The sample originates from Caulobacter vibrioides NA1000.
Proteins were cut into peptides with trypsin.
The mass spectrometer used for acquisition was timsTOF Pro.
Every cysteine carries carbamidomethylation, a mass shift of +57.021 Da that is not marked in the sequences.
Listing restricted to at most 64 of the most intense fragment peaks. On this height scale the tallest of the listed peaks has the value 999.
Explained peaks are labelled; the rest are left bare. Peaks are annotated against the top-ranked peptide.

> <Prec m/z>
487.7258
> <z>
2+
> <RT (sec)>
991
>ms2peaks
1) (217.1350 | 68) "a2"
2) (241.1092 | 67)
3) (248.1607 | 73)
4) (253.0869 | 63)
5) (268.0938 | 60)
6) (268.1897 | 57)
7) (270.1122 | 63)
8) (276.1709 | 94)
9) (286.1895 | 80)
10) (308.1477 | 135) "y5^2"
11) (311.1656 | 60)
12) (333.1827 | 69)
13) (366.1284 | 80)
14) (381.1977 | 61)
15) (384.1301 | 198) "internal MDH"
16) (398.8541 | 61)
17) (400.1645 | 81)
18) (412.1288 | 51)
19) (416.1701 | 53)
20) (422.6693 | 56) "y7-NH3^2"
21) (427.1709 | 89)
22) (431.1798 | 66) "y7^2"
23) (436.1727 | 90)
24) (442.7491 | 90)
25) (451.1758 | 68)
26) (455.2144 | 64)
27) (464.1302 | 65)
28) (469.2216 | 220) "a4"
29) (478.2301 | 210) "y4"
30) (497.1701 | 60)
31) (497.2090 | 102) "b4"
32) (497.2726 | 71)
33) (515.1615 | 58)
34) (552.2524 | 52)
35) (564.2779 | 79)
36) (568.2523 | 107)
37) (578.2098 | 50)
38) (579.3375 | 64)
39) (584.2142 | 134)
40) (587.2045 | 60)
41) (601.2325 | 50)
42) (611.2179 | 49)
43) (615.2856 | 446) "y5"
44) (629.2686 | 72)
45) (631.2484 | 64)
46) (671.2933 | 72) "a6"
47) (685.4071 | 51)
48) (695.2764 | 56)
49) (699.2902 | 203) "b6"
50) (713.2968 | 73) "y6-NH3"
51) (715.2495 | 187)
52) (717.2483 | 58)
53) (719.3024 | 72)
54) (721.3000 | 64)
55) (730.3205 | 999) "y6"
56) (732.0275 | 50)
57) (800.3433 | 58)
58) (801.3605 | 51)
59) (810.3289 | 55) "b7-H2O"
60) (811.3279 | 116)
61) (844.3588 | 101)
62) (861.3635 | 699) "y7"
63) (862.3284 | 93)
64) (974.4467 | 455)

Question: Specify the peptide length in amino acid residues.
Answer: Number of residues: 8.

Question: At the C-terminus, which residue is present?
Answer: K (lysine).

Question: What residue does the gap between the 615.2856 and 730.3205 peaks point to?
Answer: Spacing 115.0349 -> aspartate (D), residue mass 115.0269.

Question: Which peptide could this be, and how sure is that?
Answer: LMDHMAEK
Reliability: 99%

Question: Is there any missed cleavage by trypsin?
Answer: Count: 0.

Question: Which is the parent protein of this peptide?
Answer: DEAD-box ATP-dependent RNA helicase RhpA (CCNA_00878, A0A0H3C5T6), residues 136 to 143.

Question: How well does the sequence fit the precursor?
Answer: The computed m/z is 487.7253; the error is therefore +0.9 ppm.

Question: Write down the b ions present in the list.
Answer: b4 and b6.